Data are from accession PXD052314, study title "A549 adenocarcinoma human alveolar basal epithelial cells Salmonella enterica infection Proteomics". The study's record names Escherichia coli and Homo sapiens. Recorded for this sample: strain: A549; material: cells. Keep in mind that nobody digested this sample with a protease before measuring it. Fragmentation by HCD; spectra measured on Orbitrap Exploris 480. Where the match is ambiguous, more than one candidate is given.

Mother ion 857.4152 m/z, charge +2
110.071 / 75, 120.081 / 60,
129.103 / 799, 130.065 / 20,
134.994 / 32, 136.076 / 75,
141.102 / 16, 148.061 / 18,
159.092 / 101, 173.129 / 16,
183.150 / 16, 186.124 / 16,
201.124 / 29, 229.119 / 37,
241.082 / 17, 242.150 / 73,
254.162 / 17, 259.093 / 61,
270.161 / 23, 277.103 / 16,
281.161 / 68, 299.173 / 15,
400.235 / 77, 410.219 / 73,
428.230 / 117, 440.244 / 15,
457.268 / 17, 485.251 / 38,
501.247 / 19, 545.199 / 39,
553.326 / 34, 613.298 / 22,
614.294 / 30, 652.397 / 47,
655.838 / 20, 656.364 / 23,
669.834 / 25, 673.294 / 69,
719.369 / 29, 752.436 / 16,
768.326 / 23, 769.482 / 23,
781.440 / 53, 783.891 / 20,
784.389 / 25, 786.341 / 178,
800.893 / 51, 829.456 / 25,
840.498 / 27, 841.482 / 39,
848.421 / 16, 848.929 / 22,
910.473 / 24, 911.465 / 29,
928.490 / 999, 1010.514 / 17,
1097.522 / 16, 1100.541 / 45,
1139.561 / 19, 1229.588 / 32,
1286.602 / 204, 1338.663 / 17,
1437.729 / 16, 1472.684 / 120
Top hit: [Acetyl]-AKWGEGDPRWIVEE (prob. 0.99)
Mods: acetylation on the N-terminus
Chemical formula: C78H112N20O24
Calculated monoisotopic mass: 1712.8158 Da
Mass error: +0.0 ppm
Explained intensity: 62%
Protein: Activator of 90 kDa heat shock protein ATPase homolog 1 (AHSA1, O95433)
Location: 2-15
Protein's organism: Homo sapiens
Measured neutral mass: 1712.816 Da
Order not fixed by the main ion series: G6-D7, P8-W10
Interpreted peaks: 928.490 y7+ | 1286.602 y11+ | 786.341 b7+ | 1472.684 y12+ | 428.230 b3+ | 159.092 immonium W | 400.235 a3+ | 410.219 b3-H2O+ | 242.150 b2+ | 259.093 y2-H2O+ | 781.440 int PRWIVE | 800.893 y13++ | 652.397 int PRWIV | 1100.541 y9+ | 485.251 b4+ | 229.119 int VE | 553.326 int PRWI | 1229.588 y10+ | 614.294 b5+ | 911.465 y7-NH3+ | 719.369 b12++ | 201.124 int VE-CO | 784.389 b13++ 13C | 669.834 b11++ | 910.473 y7-H2O+ | 768.326 b7-H2O+ | 613.298 b10++ | 783.891 b13++ | 501.247 int KWGE | 148.061 y1+ | 1338.663 b11+ | 254.162 int PR | 277.103 y2+ | 1437.729 b12+ | 440.244 int PRW